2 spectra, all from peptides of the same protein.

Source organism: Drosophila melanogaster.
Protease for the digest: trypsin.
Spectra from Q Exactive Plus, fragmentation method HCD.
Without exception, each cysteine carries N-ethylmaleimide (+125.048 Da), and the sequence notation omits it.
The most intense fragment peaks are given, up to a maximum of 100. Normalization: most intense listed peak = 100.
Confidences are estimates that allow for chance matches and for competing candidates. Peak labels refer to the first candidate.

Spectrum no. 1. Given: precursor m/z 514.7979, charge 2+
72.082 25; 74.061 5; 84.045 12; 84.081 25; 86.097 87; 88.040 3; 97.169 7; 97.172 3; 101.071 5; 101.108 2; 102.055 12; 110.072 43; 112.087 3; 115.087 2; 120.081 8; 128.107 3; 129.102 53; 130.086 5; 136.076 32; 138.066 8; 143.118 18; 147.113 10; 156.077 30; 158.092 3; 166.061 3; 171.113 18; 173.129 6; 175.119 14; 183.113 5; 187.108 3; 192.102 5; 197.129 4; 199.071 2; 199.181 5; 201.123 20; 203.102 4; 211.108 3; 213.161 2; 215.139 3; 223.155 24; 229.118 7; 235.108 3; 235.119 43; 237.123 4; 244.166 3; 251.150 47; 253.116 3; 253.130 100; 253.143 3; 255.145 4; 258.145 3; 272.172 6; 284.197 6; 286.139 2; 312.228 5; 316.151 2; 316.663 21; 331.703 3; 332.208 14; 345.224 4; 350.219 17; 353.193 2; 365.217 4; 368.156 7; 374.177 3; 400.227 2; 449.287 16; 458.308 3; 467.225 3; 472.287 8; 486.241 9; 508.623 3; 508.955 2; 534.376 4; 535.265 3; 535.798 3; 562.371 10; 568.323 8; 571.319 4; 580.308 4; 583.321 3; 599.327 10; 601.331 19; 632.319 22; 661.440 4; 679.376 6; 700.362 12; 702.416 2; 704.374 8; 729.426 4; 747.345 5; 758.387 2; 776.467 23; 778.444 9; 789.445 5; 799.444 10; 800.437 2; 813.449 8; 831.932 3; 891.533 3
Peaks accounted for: 156.077 = y1 | 253.130 = y2 | 368.156 = y3 | 467.225 = y4 | 580.308 = y5 | 679.376 = y6 | 778.444 = y7 | 891.533 = y8 | 251.150 = b2 | 350.219 = b3 | 449.287 = b4 | 562.371 = b5 | 661.440 = b6 | 776.467 = b7 | 138.066 = y1-H2O | 235.119 = y2-H2O | 332.208 = b3-H2O | 223.155 = a2 | 534.376 = a5 | 213.161 = int. LV | 312.228 = int. LVV | 72.082 = V immonium | 86.097 = L/I immonium | 88.040 = D immonium | 110.072 = H immonium
Candidate: HLVVIVDPH
Confidence: near certain, 99%
Lower-ranked matches: none close

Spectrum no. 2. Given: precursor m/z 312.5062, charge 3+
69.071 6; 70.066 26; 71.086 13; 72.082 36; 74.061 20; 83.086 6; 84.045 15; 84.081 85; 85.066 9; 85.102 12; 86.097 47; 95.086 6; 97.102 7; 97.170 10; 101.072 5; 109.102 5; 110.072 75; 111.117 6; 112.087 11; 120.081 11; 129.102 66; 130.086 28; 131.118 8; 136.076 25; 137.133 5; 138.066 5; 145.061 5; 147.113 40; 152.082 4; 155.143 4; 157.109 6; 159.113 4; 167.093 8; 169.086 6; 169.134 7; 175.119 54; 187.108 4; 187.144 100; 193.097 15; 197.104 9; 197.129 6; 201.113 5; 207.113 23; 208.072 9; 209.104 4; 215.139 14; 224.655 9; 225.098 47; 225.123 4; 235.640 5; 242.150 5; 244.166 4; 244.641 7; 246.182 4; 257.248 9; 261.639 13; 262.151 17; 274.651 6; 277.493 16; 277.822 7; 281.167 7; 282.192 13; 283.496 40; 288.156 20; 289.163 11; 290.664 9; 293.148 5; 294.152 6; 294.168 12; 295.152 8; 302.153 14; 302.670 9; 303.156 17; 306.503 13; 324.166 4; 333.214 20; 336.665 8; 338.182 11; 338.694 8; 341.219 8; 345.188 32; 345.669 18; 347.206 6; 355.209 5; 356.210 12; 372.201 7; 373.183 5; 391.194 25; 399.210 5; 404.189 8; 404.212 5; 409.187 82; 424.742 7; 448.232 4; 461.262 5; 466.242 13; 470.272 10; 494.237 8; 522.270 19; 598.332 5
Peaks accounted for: 147.113 = y1 | 74.061 = y1++ | 246.182 = y2 | 333.214 = y3 | 470.272 = y4 | 235.640 = y4++ | 598.332 = y5 | 356.210 = y6++ | 424.742 = y7++ | 283.496 = y7+++ | 225.098 = b2 | 338.182 = b3 | 466.242 = b4 | 302.153 = b5++ | 345.669 = b6++ | 129.102 = y1-H2O | 130.086 = y1-NH3 | 290.664 = y5-H2O++ | 347.206 = y6-H2O++ | 448.232 = b4-H2O | 293.148 = b5-H2O++ | 336.665 = b6-H2O++ | 197.104 = a2 | 306.503 = prec-H2O+++ | 324.166 = int. HSV | 72.082 = V immonium | 84.045 = Q-NH3 immonium | 84.081 = K-NH3 immonium | 86.097 = L/I immonium | 101.072 = Q immonium | 110.072 = H immonium
Candidate: SHLQHSVK
Confidence: near certain, 99%
Lower-ranked matches: none close

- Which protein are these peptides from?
  Glucosidase II subunit alpha (GCS2alpha, Q7KMM4).

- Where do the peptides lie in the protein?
  HLVVIVDPH (440-448), SHLQHSVK (601-608).

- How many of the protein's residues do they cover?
  2% (17 of 924 residues).